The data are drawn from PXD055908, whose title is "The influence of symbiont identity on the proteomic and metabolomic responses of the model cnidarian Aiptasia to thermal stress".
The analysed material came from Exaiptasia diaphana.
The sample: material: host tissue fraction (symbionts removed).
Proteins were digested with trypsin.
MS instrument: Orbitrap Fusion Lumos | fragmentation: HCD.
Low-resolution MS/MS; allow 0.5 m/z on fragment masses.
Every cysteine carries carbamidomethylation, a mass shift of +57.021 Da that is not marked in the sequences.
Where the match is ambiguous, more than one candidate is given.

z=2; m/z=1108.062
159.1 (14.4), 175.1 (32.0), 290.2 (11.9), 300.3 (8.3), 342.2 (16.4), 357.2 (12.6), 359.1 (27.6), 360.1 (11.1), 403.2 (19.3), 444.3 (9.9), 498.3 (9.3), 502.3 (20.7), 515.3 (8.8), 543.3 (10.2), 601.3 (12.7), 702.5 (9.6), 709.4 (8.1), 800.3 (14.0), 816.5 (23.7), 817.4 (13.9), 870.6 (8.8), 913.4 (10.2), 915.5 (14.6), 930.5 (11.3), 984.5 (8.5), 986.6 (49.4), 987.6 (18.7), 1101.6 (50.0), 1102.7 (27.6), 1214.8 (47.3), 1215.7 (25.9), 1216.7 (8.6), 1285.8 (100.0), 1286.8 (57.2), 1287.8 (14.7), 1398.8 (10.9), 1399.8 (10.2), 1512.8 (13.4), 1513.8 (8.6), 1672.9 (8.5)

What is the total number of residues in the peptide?
It has 20 residues.

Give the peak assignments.
175.1: y1+, 290.2: y2+, 403.2: y3+, 502.3: y4+, 601.3: y5+, 702.5: y6+, 816.5: y7+, 915.5: y8+, 986.6: y9+, 1101.6: y10+, 1214.8: y11+, 1285.8: y12+, 1398.8: y13+, 1512.8: y14+, 1672.9: y15+, 359.1: b3+, 543.3: b5+, 930.5: b8+, 342.2: b3-NH3+, 800.3: b7-NH3+, 913.4: b8-NH3+, 984.5: b9-NH3+, 444.3: a4+, 515.3: a5+, 987.6: y9+ isotope, 1102.7: y10+ isotope, 1215.7: y11+ isotope, 1286.8: y12+ isotope, 1399.8: y13+ isotope

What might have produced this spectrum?
WGDLACNIALDAVNTVVIDR - near certain

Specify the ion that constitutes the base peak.
The peak at m/z 1285.8 is assigned to y12+, which represents the last 12 residues (ALDAVNTVVIDR), charge 1+.

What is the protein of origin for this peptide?
T-complex protein 1 subunit gamma (A0A913YNL1), residues 165 to 184.